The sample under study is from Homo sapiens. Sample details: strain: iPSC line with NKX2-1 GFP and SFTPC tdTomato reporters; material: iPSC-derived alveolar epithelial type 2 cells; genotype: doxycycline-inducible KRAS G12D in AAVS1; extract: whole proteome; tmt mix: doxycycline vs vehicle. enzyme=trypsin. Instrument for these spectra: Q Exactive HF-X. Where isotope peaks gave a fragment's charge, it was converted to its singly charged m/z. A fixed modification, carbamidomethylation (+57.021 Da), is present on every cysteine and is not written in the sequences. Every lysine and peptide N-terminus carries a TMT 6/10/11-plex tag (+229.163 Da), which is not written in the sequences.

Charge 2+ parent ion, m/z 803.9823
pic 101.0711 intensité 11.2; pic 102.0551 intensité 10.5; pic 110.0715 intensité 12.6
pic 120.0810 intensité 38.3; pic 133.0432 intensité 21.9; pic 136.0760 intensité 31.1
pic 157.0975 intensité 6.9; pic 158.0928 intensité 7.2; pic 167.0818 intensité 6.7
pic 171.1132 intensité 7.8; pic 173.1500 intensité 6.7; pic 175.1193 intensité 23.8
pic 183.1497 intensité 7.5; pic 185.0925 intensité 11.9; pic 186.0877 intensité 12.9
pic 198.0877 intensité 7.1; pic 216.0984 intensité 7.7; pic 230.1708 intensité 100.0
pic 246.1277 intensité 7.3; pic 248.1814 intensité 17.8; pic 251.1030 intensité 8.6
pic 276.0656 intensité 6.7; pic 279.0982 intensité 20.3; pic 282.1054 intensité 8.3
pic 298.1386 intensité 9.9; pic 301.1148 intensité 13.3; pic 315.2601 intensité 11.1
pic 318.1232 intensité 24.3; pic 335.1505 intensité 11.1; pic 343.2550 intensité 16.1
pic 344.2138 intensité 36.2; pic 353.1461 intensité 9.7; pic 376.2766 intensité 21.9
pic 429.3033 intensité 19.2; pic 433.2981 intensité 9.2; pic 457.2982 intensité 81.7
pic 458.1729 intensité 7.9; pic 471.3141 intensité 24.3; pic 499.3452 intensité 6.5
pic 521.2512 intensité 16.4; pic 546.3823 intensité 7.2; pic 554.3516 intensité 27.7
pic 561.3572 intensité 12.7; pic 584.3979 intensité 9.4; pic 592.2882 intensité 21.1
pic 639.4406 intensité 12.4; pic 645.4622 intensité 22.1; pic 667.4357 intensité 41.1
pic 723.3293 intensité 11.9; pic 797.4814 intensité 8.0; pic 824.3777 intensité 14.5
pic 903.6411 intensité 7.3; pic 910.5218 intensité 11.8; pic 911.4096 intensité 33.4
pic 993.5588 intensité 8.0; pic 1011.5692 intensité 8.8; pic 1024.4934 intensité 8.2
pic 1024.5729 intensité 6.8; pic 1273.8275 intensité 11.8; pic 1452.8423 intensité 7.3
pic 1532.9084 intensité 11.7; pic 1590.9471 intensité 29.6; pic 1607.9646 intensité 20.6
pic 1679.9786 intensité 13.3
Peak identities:
101.07: imm(Q)
102.06: imm(E)
120.08: imm(F)
230.17: whole tag
315.26: a1
343.26: b1
376.28: y1
471.31: b2
561.36: y3
584.40: b3
What it could be: {"LQIFSVEGQK": "90%"}
Calculated monoisotopic mass: 1605.9496 Da; Cleavages seen: 5 of 9; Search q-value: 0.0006; Protein: Structural maintenance of chromosomes flexible hinge domain-containing protein 1 (SMCHD1, A6NHR9); Organism: Homo sapiens; Precursor neutral mass: 1605.950 Da; Stretches of unproven order: F4-E7, G8-Q9